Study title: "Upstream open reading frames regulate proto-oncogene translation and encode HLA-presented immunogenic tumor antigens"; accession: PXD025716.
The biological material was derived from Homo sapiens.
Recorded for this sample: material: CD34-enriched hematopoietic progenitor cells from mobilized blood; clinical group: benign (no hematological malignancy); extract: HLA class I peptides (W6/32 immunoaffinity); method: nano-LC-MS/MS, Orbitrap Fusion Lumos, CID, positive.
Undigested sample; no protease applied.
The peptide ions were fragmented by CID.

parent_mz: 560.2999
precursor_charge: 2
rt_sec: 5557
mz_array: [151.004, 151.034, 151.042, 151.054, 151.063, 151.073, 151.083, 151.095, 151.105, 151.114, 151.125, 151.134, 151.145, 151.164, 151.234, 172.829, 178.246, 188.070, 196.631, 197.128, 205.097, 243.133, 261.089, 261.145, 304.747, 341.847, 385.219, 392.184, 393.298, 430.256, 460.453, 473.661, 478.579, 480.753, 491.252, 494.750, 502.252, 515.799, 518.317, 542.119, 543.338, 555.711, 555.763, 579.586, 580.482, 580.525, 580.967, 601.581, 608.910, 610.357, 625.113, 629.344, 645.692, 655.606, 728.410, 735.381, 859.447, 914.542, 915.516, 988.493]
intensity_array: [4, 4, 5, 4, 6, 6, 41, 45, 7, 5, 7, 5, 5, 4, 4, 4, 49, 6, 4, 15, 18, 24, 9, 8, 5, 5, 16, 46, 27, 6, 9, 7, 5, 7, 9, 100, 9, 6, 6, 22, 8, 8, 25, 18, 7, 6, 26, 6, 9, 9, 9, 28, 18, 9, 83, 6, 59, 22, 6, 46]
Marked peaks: 243.133 (y2-H2O); 261.089 (int ME); 261.145 (y2); 385.219 (b3); 392.184 (y3); 491.252 (y4); 494.750 (b8^2+); 629.344 (b5); 728.410 (b6); 735.381 (y6); 859.447 (b7); 988.493 (b8)
Shortlist: {"DIRLMVMEI": "99%"}
PTMs: none
Chemical formula: C48H86N12O14S2
Monoisotopic mass: 1118.5828 Da
Precursor error: +2.2 ppm
Cleavages seen: 5 of 8
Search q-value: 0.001
Precursor neutral mass: 1118.585 Da
Residues the ladder does not order: D1-R3, L4-M5